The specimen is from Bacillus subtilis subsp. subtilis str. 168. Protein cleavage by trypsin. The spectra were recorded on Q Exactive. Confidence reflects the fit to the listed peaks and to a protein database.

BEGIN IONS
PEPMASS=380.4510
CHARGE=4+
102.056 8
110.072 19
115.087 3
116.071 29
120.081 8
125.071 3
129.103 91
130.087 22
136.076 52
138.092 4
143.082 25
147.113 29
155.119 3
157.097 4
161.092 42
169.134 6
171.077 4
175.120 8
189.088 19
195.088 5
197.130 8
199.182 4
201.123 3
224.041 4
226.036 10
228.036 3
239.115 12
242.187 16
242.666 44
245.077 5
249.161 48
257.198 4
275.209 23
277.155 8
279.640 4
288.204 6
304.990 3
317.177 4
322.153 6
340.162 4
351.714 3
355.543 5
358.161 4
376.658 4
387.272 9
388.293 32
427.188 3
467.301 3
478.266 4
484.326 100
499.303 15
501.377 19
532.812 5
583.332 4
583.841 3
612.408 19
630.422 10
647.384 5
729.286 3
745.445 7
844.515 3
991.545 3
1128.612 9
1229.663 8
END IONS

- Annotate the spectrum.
  147.11 [y1+] | 275.21 [y2+] | 388.29 [y3+] | 501.38 [y4+] | 630.42 [y5+] | 745.45 [y6+] | 844.52 [y7+] | 991.55 [y8+] | 1128.61 [y9+] | 1229.66 [y10+] | 189.09 [b2+] | 129.10 [y1-H2O+] | 130.09 [y1-NH3+] | 257.20 [y2-H2O+] | 612.41 [y5-H2O+] | 171.08 [b2-H2O+] | 161.09 [a2+] | 322.15 [internal TTH-H2O] | 340.16 [internal TTH] | 358.16 [internal DEI] | 102.06 [immonium E] | 110.07 [immonium H]

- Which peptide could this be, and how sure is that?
  TSTTHM[+15.9949]VDEILKK
Match probability: 99%

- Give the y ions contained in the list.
  y1, y2, y3, y4, y5, y6, y7, y8, y9 and y10.